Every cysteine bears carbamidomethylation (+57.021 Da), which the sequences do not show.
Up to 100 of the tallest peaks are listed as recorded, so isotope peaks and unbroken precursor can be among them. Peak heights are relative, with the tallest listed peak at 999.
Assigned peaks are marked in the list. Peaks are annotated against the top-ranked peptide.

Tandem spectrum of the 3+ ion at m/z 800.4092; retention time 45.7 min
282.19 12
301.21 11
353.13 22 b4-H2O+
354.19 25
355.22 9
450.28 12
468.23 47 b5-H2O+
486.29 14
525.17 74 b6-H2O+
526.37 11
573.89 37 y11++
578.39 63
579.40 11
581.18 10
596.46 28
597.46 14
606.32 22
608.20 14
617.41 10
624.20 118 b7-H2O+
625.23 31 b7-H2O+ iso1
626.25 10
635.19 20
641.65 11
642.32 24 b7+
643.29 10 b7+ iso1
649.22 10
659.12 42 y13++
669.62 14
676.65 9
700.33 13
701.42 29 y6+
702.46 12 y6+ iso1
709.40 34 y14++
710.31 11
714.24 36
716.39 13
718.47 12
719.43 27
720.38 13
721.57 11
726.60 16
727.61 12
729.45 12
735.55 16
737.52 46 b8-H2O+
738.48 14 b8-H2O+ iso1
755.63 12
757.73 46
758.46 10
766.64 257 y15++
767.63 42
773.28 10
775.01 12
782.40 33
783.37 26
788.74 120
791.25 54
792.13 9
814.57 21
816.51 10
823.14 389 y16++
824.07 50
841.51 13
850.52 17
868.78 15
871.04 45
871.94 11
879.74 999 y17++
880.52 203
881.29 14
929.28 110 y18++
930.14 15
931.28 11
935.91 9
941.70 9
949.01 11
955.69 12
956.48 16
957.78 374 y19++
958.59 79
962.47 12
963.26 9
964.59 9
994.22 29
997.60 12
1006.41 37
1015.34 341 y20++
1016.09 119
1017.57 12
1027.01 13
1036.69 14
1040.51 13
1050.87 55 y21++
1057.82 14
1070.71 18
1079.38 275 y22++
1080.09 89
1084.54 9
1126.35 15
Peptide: ELGADGVLLNTAVSGADDPVKMAR, firm
Formula: C101H171N29O36S | Calculated mass: 2398.2162 Da | Cleavages seen: 12 of 23 | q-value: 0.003 | From protein: Thiazole synthase (thiG, O31618) | Position in protein: 198-221 | Protein's organism: Bacillus subtilis | Observed mass: 2398.206 Da | Termini: one end was not made by the enzyme | Order not fixed by the main ion series: E1-L2, A12-V13, S14-D18, P19-R24

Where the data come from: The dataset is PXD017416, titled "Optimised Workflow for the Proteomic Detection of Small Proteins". The sample was obtained from Bacillus subtilis subsp. subtilis str. 168. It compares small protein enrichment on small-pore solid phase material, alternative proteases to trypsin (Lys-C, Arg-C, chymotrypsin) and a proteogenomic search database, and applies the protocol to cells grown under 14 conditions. Sample conditions: strain: 168 trp+; material: cells (intracellular proteins); extract: Arg-C digest; method: LTQ Orbitrap Elite, CID. Digestion enzyme: trypsin. These are CID spectra. Fragment tolerance: 0.5 m/z.